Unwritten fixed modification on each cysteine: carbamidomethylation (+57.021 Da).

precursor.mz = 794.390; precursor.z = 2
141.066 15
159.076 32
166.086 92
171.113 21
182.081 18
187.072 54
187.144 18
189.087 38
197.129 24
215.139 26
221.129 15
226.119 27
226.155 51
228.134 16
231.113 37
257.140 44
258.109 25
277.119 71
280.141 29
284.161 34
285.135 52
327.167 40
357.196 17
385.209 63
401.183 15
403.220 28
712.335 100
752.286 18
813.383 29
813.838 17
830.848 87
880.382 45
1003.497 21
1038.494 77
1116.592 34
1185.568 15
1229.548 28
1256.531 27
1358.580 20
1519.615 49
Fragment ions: y1 +Y 182.081, y6 712.335, y7 +T 813.383, y9 +PQ 1038.494, y10 +F 1185.568, b2 +ST 189.087, b4 +IT 403.220, b3-H2O 284.161, b4-H2O 385.209, int. PQT 327.167, int. PKM 357.196
Likeliest peptide: STITFPQTPKMSSY (probable, 90%)
Modifications: none; Elemental formula: C71H110N16O23S; Cleavages seen: 6 of 13; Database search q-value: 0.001; From protein: Putative aminopeptidase-2 (T16G12.1, Q22531); Residues: 269-282; Measured neutral mass: 1586.765 Da

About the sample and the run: Sampled organism(s): Caenorhabditis elegans. Sample details: strain: syp-4::ha(ie29); gfp::cosa-1(meIs8); genotype: HA-tagged SYP-4, GFP-tagged COSA-1; material: meiotic nuclei from germline; time: young adult (48 hours after L1); medium: peptone-enriched nematode growth medium with E. coli OP50; treatment: bait: anti-HA antibody (SYP-4::HA); extract: anti-HA immunoprecipitation, in-gel digestion. Digestion of the proteins employed chymotrypsin.